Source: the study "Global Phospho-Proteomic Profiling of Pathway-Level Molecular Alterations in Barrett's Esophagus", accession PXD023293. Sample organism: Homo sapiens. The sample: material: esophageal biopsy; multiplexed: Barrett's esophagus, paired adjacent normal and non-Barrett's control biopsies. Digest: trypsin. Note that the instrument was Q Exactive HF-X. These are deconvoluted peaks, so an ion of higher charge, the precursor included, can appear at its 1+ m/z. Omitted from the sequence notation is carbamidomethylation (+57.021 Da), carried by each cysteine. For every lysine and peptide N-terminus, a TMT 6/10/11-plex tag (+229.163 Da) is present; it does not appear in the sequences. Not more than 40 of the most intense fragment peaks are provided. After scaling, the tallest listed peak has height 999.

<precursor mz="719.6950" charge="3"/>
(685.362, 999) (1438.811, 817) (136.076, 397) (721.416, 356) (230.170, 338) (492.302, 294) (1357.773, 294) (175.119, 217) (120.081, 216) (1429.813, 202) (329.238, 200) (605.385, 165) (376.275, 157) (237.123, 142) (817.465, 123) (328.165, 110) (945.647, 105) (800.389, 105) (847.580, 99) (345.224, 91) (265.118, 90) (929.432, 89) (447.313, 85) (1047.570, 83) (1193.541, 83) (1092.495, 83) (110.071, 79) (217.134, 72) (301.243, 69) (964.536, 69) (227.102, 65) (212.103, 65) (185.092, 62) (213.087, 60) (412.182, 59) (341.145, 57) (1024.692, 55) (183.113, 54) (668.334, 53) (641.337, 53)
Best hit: VYIDPFTYEDPNEAVR (0.99)
Modifications: only the fixed ones | Molecular formula: C96[13C]4H146N21[15N]O31 | Theoretical neutral mass: 2156.0629 Da | Intensity explained: 62%
Fragment matches: 685.362 (y6), 136.076 (imm Y), 230.170 (intact tag), 492.302 (b2), 175.119 (y1), 120.081 (imm F), 329.238 (b1), 605.385 (b3), 237.123 (TY-CO internal), 817.465 (b5), 800.389 (y7), 345.224 (y3), 265.118 (TY internal), 929.432 (y8), 1047.570 (b7-H2O), 1193.541 (y10), 1092.495 (y9), 301.243 (a1), 964.536 (b6), 212.103 (PN internal), 185.092 (DP-CO internal), 213.087 (DP internal), 412.182 (PNEA internal), 341.145 (PNE internal), 668.334 (y6-NH3)